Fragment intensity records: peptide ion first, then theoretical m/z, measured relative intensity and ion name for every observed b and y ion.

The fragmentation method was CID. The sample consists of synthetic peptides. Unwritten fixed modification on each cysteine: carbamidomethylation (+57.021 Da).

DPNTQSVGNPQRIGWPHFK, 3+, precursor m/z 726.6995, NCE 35
{811.931, 1000} <y14(2+)>
{875.960, 797} <y15(2+)>
{718.881, 736} <y12(2+)>
{926.484, 542} <y16(2+)>
{633.349, 388} <y10(2+)>
{983.506, 277} <y17(2+)>
{768.415, 276} <y13(2+)>
{690.370, 224} <y11(2+)>
{884.478, 176} <y7>
{704.352, 169} <b13(2+)>
{428.178, 162} <b4>
{556.236, 151} <b5>
{528.293, 148} <y4>
{825.903, 140} <b15(2+)>
{771.394, 115} <y6>
{1016.493, 89} <b18(2+)>
{327.130, 89} <b3>
{643.268, 80} <b6>
{913.401, 61} <b9>
{742.337, 56} <b7>
{799.358, 50} <b8>
{647.810, 39} <b12(2+)>
{942.959, 37} <b17(2+)>
{1010.454, 31} <b10>
{294.181, 23} <y2>
{1032.032, 22} <y18(2+)>
{431.240, 21} <y3>
{216.124, 15} <y3(2+)>
{357.690, 15} <y5(2+)>
{1040.579, 11} <y8>
{213.087, 11} <b2>
{732.863, 8} <b14(2+)>
{1138.512, 6} <b11>
{264.650, 5} <y4(2+)>
{1265.690, 5} <y10>
{1535.823, 2} <y13>

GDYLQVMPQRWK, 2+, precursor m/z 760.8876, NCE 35
{714.405, 1000} <y5>
{674.863, 740} <y10(2+)>
{845.445, 597} <y6>
{676.330, 374} <b6>
{944.513, 355} <y7>
{1072.572, 163} <y8>
{336.119, 103} <b3>
{807.371, 101} <b7>
{593.332, 80} <y9(2+)>
{1188.583, 66} <b10>
{536.790, 59} <y8(2+)>
{449.203, 56} <b4>
{489.293, 53} <y3>
{577.262, 49} <b5>
{1374.662, 37} <b11>
{617.352, 37} <y4>
{333.192, 30} <y2>
{594.795, 22} <b10(2+)>
{687.835, 18} <b11(2+)>
{732.377, 18} <y11(2+)>
{472.760, 13} <y7(2+)>
{1185.656, 13} <y9>
{1032.482, 12} <b9>
{904.423, 6} <b8>
{1348.719, 5} <y10>
{423.226, 3} <y6(2+)>

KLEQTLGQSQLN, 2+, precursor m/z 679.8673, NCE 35
{613.841, 1000} <b11(2+)>
{713.419, 555} <b6>
{898.499, 453} <b8>
{646.315, 412} <y6>
{1113.590, 293} <b10>
{557.299, 179} <b10(2+)>
{461.235, 170} <y4>
{600.335, 166} <b5>
{985.531, 122} <b9>
{860.447, 118} <y8>
{759.400, 109} <y7>
{770.441, 103} <b7>
{246.145, 103} <y2>
{1226.674, 88} <b11>
{499.287, 84} <b4>
{988.506, 70} <y9>
{371.229, 65} <b3>
{1117.548, 48} <y10>
{589.294, 47} <y5>
{374.203, 33} <y3>
{357.213, 24} <b6(2+)>
{242.186, 20} <b2>
{1230.632, 19} <y11>
{493.269, 16} <b9(2+)>
{449.753, 8} <b8(2+)>

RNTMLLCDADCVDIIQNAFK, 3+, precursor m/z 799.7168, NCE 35
{948.515, 1000} <y8>
{720.404, 944} <y6>
{839.373, 676} <b14(2+)>
{607.320, 625} <y5>
{1052.485, 602} <b18(2+)>
{782.831, 580} <b13(2+)>
{895.915, 570} <b15(2+)>
{725.318, 550} <b12(2+)>
{959.945, 439} <b16(2+)>
{479.261, 419} <y4>
{1126.019, 409} <b19(2+)>
{729.408, 269} <b6>
{675.784, 260} <b11(2+)>
{833.488, 223} <y7>
{616.324, 206} <b5>
{834.871, 190} <y14(2+)>
{604.311, 184} <y10(2+)>
{1047.583, 171} <y9>
{1016.966, 170} <b17(2+)>
{294.181, 116} <y2>
{891.413, 113} <y15(2+)>
{503.239, 107} <b4>
{1190.529, 104} <b10>
{661.824, 101} <y11(2+)>
{1075.502, 100} <b9>
{595.768, 98} <b10(2+)>
{1207.614, 86} <y10>
{697.343, 76} <y12(2+)>
{754.856, 75} <y13(2+)>
{889.438, 67} <b7>
{365.207, 62} <b6(2+)>
{365.218, 62} <y3>
{1004.465, 56} <b8>
{1322.641, 55} <y11>
{524.295, 45} <y9(2+)>
{502.736, 37} <b8(2+)>
{947.956, 34} <y16(2+)>
{538.255, 33} <b9(2+)>
{445.223, 27} <b7(2+)>
{1508.705, 26} <y13>
{417.248, 21} <y7(2+)>
{1449.628, 20} <b12>
{1393.678, 18} <y12>
{372.199, 14} <b3>
{1564.655, 13} <b13>
{308.665, 11} <b5(2+)>
{1350.560, 11} <b11>
{1121.021, 10} <y19(2+)>
{271.151, 10} <b2>
{1677.739, 3} <b14>